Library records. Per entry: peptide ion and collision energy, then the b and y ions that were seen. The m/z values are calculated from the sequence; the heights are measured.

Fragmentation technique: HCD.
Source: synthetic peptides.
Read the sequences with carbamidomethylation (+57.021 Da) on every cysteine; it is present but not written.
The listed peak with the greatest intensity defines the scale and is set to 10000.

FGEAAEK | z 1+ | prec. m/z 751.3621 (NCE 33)
334.140 : 10000 (b3+)
418.230 : 9502 (y4+)
347.193 : 8198 (y3+)
405.177 : 7798 (b4+)
205.097 : 5200 (b2+)
276.155 : 5098 (y2+)
147.113 : 3999 (y1+)
476.214 : 3201 (b5+)
604.294 : 3201 (y6+)
547.272 : 2000 (y5+)
605.257 : 1700 (b6+)

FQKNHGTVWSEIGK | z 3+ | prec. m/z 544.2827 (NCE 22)
678.357 : 10000 (y12++)
719.372 : 5806 (y6+)
456.738 : 4839 (b8++)
407.204 : 4194 (b7++)
276.134 : 3872 (b2+)
356.680 : 3872 (b6++)
533.293 : 3872 (y5+)
657.815 : 2581 (b11++)
818.441 : 2581 (y7+)
919.488 : 2258 (y8+)
204.134 : 1936 (y2+)
549.778 : 1936 (b9++)
317.218 : 1613 (y3+)
614.309 : 1613 (y11++)
976.510 : 1613 (y9+)
328.169 : 968 (b5++)
742.386 : 968 (y13++)
742.868 : 968 (b13++)
147.113 : 645 (y1+)
655.331 : 645 (b5+)
714.357 : 645 (b12++)

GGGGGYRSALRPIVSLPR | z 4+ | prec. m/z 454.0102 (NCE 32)
566.997 : 10000 (y16+++)
547.990 : 5698 (y15+++)
528.983 : 2100 (y14+++)
115.050 : 1400 (b2+)
586.004 : 1100 (y17+++)
472.288 : 800 (y4+)
272.172 : 700 (y2+)
781.493 : 500 (y7+)
509.975 : 400 (y13+++)
604.877 : 400 (y11++)
175.119 : 300 (y1+)
571.356 : 300 (y5+)
172.072 : 200 (b3+)
525.843 : 200 (y9++)
385.256 : 100 (y3+)

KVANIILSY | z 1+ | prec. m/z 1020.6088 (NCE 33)
526.335 : 10000 (b5+)
639.419 : 9102 (b6+)
752.503 : 5898 (b7+)
839.535 : 2200 (b8+)
413.251 : 1700 (b4+)
299.208 : 800 (b3+)
269.113 : 500 (y2+)
228.171 : 300 (b2+)

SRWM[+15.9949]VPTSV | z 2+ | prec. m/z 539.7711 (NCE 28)
676.324 : 10000 (b5+)
403.219 : 3999 (y4+)
205.118 : 3899 (y2+)
874.424 : 3799 (b7+)
577.255 : 1500 (b4+)
961.456 : 1500 (b8+)
118.086 : 1100 (y1+)
649.323 : 1100 (y6+)
387.192 : 900 (b6++)
437.716 : 700 (b7++)
338.665 : 500 (b5++)
289.131 : 400 (b4++)
481.232 : 400 (b8++)
306.166 : 300 (y3+)
502.287 : 300 (y5+)
244.140 : 200 (b2+)
430.220 : 100 (b3+)

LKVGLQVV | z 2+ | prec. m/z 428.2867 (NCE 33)
118.086 : 10000 (y1+)
639.419 : 6802 (b6+)
217.155 : 5400 (y2+)
242.186 : 5098 (b2+)
341.255 : 2300 (b3+)
511.360 : 2100 (b5+)
738.487 : 1600 (b7+)
742.482 : 1600 (y7+)
320.213 : 1300 (b6++)
345.213 : 400 (y3+)
614.387 : 200 (y6+)

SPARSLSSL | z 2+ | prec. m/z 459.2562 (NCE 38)
132.102 : 10000 (y1+)
219.134 : 7002 (y2+)
699.378 : 3701 (b7+)
612.346 : 3601 (b6+)
733.420 : 3501 (y7+)
412.230 : 3301 (b4+)
499.262 : 3201 (b5+)
185.092 : 2100 (b2+)
306.677 : 1400 (b6++)
786.410 : 1300 (b8+)
830.473 : 1000 (y8+)
662.383 : 800 (y6+)
256.129 : 700 (b3+)
350.193 : 600 (b7++)
206.619 : 400 (b4++)
250.135 : 300 (b5++)
306.166 : 300 (y3+)
415.740 : 300 (y8++)
367.214 : 200 (y7++)

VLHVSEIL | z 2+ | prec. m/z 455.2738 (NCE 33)
132.102 : 10000 (y1+)
350.219 : 9199 (b3+)
665.362 : 8198 (b6+)
449.287 : 4299 (b4+)
536.319 : 2000 (b5+)
778.446 : 1801 (b7+)
245.186 : 800 (y2+)
333.184 : 200 (b6++)
213.160 : 100 (b2+)

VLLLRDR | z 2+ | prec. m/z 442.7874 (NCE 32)
175.119 : 10000 (y1+)
710.456 : 5400 (b6+)
213.160 : 5098 (b2+)
393.253 : 5000 (y6++)
336.711 : 2600 (y5++)
672.415 : 2100 (y5+)
290.146 : 1200 (y2+)
326.244 : 1100 (b3+)
559.331 : 1000 (y4+)
280.169 : 600 (y4++)
595.429 : 600 (b5+)
785.499 : 500 (y6+)
446.247 : 300 (y3+)
439.328 : 100 (b4+)

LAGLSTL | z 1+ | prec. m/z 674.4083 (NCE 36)
242.150 : 10000 (b3+)
185.128 : 1899 (b2+)
355.234 : 1400 (b4+)
233.150 : 1100 (y2+)
320.182 : 900 (y3+)
442.266 : 700 (b5+)
543.314 : 300 (b6+)
561.324 : 200 (y6+)
132.102 : 100 (y1+)

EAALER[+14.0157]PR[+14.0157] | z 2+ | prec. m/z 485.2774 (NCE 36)
420.756 : 10000 (y7++)
286.187 : 8198 (y2+)
201.087 : 8101 (b2+)
189.135 : 5898 (y1+)
272.124 : 5801 (b3+)
385.238 : 3000 (y6++)
585.347 : 1500 (y4+)
769.468 : 1400 (y6+)
781.420 : 1400 (b7+)
684.367 : 1200 (b6+)
349.719 : 1100 (y5++)
456.304 : 1100 (y3+)
698.431 : 1100 (y5+)
293.177 : 1000 (y4++)
514.251 : 400 (b5+)
840.505 : 300 (y7+)

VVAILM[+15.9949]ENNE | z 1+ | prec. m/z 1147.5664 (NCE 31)
270.181 : 10000 (b3+)
383.265 : 6602 (b4+)
199.144 : 3201 (b2+)
496.349 : 2700 (b5+)
652.224 : 1899 (y5+)
643.385 : 1600 (b6+)
376.146 : 1500 (y3+)
505.189 : 1500 (y4+)
765.308 : 1000 (y6+)
772.427 : 900 (b7+)
262.103 : 700 (y2+)
886.470 : 400 (b8+)

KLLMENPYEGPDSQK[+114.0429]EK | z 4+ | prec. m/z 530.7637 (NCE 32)
729.396 : 10000 (b6+)
518.293 : 6499 (y3+)
473.235 : 5200 (y7++)
696.326 : 4600 (y11++)
615.353 : 4199 (b5+)
733.384 : 4199 (y5+)
501.746 : 3501 (y8++)
1002.485 : 3101 (y8+)
848.411 : 2900 (y6+)
486.311 : 2600 (b4+)
646.352 : 2300 (y4+)
276.155 : 2100 (y2+)
147.113 : 2000 (y1+)
355.270 : 2000 (b3+)
945.464 : 1700 (y7+)
647.799 : 1100 (y10++)
1131.528 : 1000 (y9+)
367.196 : 800 (y5++)
566.267 : 600 (y9++)
826.449 : 500 (b7+)
1294.591 : 500 (y10+)
242.186 : 400 (b2+)
245.133 : 400 (y5+++)
365.202 : 300 (b6++)
323.680 : 200 (y4++)

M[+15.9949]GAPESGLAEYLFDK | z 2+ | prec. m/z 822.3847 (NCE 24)
276.101 : 10000 (b3+)
1368.668 : 7500 (y12+)
205.064 : 7300 (b2+)
684.838 : 4299 (y12++)
409.208 : 800 (y3+)
1142.573 : 800 (y10+)
720.356 : 700 (y13++)
885.435 : 600 (y7+)
262.140 : 500 (y2+)
502.197 : 500 (b5+)
522.292 : 500 (y4+)
1055.541 : 500 (y9+)
814.398 : 400 (y6+)
147.113 : 200 (y1+)
589.229 : 200 (b6+)
759.334 : 200 (b8+)
998.519 : 200 (y8+)
1271.615 : 200 (y11+)
373.154 : 100 (b4+)
830.371 : 100 (b9+)
959.414 : 100 (b10+)
1122.477 : 100 (b11+)
1235.561 : 100 (b12+)